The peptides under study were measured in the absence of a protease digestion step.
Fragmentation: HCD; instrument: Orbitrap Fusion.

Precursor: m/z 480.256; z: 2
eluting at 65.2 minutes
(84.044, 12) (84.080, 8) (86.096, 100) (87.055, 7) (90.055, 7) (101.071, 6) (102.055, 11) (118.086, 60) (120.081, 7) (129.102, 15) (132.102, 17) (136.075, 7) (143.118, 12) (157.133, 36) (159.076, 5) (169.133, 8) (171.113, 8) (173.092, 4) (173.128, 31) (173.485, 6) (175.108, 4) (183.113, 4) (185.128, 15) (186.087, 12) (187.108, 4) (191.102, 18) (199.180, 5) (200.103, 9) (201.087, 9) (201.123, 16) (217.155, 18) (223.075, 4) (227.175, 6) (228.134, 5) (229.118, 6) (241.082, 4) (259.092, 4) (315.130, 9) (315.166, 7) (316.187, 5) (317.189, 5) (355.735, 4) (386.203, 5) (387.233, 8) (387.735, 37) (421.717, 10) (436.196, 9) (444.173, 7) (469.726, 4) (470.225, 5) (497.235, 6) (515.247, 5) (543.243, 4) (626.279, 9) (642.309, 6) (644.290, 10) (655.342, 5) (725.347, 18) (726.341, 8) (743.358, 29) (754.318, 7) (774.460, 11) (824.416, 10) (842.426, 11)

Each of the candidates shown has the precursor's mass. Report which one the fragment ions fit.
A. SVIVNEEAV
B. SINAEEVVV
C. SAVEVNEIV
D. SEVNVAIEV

B. b and y ions matched to peaks: 3 for A, 9 for B, 3 for C and 2 for D.

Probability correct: 0.99
Ion assignments: imm. E-H2O = 84.044 | imm. L/I = 86.096 | imm. N = 87.055 | imm. E = 102.055 | y1 = 118.086 | internal AE-CO = 173.092 | a2 = 173.128 | b2-H2O = 183.113 | internal NA = 186.087 | internal AE = 201.087 | b2 = 201.123 | y2 = 217.155 | internal IN = 228.134 | internal EV = 229.118 | internal EE-H2O = 241.082 | internal EE = 259.092 | internal NAE = 315.130 | b3 = 315.166 | b4 = 386.203 | internal NAEE = 444.173 | b5-H2O = 497.235 | b5 = 515.247 | b6-H2O = 626.279 | b6 = 644.290 | b7-H2O = 725.347 | b7 = 743.358 | b8-H2O = 824.416 | b8 = 842.426